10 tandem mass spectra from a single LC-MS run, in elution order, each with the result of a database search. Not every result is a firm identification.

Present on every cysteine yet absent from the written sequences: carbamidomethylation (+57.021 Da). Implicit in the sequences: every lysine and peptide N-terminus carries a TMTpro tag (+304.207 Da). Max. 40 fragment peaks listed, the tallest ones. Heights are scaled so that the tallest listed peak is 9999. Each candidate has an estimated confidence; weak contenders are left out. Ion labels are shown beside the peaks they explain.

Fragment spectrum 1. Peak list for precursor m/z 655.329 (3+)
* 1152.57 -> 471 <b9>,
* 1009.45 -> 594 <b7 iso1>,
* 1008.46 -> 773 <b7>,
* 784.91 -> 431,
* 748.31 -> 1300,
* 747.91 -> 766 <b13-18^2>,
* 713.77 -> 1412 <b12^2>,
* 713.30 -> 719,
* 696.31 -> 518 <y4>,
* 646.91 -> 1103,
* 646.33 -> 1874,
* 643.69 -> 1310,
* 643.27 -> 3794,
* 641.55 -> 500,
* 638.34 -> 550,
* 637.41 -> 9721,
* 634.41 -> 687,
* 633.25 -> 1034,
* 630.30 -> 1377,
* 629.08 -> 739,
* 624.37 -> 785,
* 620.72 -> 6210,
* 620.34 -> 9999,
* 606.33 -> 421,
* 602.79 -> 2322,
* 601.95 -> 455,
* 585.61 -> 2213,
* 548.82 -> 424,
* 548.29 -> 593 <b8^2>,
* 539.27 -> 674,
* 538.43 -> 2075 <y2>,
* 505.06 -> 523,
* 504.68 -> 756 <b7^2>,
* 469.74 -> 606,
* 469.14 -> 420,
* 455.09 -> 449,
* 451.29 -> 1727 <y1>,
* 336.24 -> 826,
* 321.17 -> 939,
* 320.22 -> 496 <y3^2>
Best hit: SGCGDQVSGDGTSK via the M+1 peak
Confidence in the match: strong
Not ruled out: n/a
Organism: Streptomyces formicae

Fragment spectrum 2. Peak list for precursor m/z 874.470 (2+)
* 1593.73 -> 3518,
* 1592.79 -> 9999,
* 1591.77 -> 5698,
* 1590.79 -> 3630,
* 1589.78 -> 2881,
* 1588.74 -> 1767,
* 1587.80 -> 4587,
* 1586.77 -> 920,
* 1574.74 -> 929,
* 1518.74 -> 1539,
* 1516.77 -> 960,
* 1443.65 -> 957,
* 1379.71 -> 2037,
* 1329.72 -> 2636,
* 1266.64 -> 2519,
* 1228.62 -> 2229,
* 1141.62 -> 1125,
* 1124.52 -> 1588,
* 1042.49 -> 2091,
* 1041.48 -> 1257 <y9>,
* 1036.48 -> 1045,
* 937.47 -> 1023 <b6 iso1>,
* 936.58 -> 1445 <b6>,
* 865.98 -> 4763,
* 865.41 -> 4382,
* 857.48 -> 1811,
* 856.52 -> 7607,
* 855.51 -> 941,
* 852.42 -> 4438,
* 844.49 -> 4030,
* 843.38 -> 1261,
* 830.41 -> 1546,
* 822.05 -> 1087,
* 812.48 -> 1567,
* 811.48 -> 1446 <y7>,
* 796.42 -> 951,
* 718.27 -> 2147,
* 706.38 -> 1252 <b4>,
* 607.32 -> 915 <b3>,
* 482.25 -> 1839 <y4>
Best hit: NTSVTEVTELHGR via the M+1 peak
Confidence in the match: weak
Not ruled out: n/a

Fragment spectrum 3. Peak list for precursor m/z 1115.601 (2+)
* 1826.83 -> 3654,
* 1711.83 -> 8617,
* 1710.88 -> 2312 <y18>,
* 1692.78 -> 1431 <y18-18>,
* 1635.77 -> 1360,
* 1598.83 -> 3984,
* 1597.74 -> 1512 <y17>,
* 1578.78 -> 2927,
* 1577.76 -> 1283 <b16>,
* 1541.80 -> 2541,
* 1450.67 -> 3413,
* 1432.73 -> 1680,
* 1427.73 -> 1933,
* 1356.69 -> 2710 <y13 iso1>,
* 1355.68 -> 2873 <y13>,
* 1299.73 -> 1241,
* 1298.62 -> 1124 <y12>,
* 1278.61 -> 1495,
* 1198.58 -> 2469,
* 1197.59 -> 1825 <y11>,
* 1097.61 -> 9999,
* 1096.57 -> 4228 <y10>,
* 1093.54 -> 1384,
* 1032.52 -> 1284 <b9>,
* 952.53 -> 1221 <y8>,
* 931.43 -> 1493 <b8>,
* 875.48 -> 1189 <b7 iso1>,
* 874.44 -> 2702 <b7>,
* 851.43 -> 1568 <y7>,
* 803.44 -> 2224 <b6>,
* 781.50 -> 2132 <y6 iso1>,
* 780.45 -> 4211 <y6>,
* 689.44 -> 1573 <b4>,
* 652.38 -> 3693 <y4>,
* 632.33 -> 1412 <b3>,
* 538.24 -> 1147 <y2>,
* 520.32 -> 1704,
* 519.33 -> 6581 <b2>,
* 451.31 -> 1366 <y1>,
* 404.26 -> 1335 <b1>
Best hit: VDLGGGAGTTGSTAGAGGSK via the M+1 peak
Confidence in the match: very strong
Not ruled out: n/a
Organism: Streptomyces formicae

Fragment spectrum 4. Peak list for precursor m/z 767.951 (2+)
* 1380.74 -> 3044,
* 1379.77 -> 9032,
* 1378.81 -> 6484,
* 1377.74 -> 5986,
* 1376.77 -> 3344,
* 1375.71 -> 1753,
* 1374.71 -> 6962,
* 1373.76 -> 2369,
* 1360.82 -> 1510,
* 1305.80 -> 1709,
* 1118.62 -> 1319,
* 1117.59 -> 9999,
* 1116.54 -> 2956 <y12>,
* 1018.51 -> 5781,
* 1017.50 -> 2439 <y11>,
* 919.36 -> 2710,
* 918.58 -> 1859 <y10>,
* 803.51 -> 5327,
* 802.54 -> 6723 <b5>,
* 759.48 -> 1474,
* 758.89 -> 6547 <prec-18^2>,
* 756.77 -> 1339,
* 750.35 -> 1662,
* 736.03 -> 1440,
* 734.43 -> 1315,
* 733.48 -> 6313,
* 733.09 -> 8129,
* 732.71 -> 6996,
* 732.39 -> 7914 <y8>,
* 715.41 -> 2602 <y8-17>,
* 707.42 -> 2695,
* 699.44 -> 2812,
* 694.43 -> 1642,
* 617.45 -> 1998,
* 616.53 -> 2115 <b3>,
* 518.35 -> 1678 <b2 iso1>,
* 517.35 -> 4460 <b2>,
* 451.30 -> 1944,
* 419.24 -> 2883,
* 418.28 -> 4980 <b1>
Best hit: LVVADVASASAAR via the M+1 peak
Confidence in the match: moderate
Not ruled out: n/a

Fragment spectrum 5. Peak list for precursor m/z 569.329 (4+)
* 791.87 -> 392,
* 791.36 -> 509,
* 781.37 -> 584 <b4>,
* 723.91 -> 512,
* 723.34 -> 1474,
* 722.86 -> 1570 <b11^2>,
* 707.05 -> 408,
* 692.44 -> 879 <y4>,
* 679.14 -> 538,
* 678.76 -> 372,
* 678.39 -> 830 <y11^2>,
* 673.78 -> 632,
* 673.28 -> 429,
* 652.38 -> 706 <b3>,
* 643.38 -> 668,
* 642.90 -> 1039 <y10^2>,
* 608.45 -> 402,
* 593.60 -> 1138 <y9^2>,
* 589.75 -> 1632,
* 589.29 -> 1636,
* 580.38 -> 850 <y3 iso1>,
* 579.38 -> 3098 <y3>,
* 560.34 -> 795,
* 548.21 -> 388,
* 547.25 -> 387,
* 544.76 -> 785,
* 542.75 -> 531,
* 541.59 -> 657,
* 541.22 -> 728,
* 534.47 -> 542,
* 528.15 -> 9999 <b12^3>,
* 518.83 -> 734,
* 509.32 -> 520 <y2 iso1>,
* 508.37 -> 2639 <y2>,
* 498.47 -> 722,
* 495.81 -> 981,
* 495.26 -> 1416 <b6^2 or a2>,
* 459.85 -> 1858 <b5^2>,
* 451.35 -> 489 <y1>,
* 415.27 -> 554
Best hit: AFEEHAVTGVVHLAGK via the M+1 peak
Confidence in the match: very strong
Not ruled out: n/a
Organism: Streptomyces formicae

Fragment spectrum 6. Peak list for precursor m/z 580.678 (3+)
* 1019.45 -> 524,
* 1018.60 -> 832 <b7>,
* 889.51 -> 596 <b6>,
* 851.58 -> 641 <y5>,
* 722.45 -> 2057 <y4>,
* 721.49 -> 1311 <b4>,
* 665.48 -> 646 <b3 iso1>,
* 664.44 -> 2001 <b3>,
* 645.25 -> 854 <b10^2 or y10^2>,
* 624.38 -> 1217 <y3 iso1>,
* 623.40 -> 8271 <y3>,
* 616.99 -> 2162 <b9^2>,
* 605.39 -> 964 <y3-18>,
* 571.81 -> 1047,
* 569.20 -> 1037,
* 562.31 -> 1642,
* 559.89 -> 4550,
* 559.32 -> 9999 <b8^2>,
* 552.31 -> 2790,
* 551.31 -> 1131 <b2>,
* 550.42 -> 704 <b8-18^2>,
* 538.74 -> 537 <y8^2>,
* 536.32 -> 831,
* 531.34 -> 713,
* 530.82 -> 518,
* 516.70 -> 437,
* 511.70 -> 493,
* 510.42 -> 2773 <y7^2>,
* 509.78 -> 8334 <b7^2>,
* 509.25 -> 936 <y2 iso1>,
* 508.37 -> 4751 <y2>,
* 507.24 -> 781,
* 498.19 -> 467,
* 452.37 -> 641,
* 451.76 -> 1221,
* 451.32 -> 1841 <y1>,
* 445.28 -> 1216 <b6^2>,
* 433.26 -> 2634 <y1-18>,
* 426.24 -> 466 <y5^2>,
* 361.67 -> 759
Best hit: FVLGPAEVN(+0.98)GK
Confidence in the match: very strong
Not ruled out: n/a
Organism: Streptomyces formicae

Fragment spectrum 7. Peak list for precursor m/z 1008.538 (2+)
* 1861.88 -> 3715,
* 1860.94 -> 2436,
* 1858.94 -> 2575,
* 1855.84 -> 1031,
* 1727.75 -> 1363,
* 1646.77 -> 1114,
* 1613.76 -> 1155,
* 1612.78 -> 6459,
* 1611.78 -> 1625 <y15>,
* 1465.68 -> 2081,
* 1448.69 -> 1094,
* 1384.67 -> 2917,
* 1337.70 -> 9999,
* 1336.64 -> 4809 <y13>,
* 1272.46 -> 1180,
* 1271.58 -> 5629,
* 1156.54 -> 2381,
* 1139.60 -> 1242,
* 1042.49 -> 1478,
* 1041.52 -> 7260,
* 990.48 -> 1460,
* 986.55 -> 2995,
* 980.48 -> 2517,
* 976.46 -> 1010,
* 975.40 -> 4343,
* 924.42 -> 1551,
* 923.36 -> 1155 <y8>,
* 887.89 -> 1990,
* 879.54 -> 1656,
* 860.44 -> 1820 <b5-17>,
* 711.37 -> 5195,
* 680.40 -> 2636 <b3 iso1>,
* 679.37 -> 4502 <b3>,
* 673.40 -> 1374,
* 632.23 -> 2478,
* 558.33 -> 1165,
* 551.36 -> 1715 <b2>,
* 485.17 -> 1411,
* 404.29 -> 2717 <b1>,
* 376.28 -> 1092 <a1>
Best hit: VFQPTGGTPNTAAFFR via the M+1 peak
Confidence in the match: weak
Not ruled out: VFQPTGGTPN(+0.98)TAAFFR, very weak

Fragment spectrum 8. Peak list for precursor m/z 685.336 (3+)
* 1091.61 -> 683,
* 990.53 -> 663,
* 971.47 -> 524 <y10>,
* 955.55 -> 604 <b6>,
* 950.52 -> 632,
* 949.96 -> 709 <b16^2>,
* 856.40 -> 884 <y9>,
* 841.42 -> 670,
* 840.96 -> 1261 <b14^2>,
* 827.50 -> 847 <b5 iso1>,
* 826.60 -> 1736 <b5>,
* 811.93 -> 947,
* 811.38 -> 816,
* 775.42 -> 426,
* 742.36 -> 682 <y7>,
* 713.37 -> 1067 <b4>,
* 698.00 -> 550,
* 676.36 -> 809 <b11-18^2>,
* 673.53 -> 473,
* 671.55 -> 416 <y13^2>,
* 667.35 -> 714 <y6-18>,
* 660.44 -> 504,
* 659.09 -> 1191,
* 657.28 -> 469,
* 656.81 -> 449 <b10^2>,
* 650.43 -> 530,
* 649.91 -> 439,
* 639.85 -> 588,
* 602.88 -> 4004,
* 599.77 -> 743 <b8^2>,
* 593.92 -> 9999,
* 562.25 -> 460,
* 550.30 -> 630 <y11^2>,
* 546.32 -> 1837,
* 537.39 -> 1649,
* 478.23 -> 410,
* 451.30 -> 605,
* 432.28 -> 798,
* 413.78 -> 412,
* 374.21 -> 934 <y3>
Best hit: GFGFIEQDGGGPDVFAH
Confidence in the match: strong
Not ruled out: n/a

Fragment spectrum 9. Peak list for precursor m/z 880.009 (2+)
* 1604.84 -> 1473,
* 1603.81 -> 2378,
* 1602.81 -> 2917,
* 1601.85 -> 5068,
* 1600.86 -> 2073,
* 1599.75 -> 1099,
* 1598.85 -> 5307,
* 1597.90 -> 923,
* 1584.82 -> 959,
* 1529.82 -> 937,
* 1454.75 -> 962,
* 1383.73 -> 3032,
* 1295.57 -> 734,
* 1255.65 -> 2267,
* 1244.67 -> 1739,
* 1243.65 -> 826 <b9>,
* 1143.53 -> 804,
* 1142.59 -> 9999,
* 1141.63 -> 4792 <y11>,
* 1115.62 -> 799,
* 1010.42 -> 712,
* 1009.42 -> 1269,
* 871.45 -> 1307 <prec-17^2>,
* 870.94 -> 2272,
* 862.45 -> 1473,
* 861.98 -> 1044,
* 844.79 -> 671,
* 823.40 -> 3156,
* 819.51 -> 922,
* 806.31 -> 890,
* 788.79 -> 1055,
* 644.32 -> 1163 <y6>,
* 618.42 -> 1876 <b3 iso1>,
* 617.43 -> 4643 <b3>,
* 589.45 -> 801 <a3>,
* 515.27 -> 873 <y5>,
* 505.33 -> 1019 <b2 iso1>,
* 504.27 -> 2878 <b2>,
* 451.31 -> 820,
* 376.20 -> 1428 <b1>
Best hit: AQLPSALEEALGVR via the M+1 peak
Confidence in the match: moderate
Not ruled out: n/a

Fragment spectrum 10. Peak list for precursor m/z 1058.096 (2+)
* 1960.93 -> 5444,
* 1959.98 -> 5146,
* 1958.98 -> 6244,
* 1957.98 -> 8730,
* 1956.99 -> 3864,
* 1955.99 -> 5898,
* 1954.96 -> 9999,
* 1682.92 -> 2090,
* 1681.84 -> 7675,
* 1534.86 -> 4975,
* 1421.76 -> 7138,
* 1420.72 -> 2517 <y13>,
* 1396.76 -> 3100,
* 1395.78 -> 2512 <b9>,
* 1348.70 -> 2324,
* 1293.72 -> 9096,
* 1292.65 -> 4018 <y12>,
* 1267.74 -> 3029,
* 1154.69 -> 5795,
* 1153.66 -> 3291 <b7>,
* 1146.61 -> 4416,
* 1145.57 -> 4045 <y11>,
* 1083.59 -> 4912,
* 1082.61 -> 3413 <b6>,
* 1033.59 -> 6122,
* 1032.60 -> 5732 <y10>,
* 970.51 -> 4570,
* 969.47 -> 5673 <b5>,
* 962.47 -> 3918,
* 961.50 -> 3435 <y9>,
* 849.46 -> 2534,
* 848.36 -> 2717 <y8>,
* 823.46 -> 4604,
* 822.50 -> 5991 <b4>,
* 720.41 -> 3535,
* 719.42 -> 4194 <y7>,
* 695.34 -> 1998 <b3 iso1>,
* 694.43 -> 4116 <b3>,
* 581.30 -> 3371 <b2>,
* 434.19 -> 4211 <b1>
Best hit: EFLQFLALESSASIVR via the M+1 peak
Confidence in the match: strong
Not ruled out: n/a
Organism: Streptomyces formicae

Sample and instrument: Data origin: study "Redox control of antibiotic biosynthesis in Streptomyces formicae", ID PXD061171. Source organism: Streptomyces formicae. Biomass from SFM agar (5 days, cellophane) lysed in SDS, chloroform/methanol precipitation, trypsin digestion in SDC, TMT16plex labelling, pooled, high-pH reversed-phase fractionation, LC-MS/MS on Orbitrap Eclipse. Sample details: material: whole-cell biomass; medium: SFM agar; time: 5 days growth. enzyme=trypsin. MS/MS on Orbitrap Eclipse, fragmentation by CID. Fragments were measured at unit resolution, so match them within 0.5 m/z.